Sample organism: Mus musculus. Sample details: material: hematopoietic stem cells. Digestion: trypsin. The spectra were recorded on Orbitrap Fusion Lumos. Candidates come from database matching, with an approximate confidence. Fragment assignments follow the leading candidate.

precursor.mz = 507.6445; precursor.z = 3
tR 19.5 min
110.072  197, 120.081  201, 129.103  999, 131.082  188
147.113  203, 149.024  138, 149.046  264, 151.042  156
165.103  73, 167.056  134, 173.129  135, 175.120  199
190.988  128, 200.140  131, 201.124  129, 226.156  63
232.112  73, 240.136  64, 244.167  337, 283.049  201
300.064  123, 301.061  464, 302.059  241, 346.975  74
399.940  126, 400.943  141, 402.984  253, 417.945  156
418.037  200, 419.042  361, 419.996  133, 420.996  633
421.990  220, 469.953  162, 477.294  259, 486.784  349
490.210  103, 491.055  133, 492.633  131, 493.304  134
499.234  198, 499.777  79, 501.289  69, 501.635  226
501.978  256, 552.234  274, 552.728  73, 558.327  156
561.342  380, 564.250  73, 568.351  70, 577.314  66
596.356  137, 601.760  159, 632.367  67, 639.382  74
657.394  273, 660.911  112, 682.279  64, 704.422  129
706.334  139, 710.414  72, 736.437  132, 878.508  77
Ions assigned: 147.113 is y1 +K, 244.167 is y2 +P, 558.327 is y5 +DAK, 657.394 is y6 +V, 477.294 is y9(2+) +PAK, 561.342 is y11(2+) +PA, 660.911 is y13(2+) +AK, 704.422 is y14(2+) +S, 469.953 is y14(3+), 201.124 is b2 +LS, 568.351 is b6, 736.437 is b8 +PA, 639.382 is b13(2+), 129.103 is y1-H2O, 226.156 is y2-H2O, 173.129 is a2, 240.136 is internal-APA
Proposed peptide: LSAKPAPAKVDAKPK
Posterior probability: 99%
Precursor error: +2.0 ppm; Share of listed intensity explained: 31%; Protein match: Non-histone chromosomal protein HMG-14 (Hmgn1, P18608); Taxon: Mus musculus; Observed mass: 1519.912 Da; Order taken from the database: A3-K4, P5-A6, P7-A8, D11-K13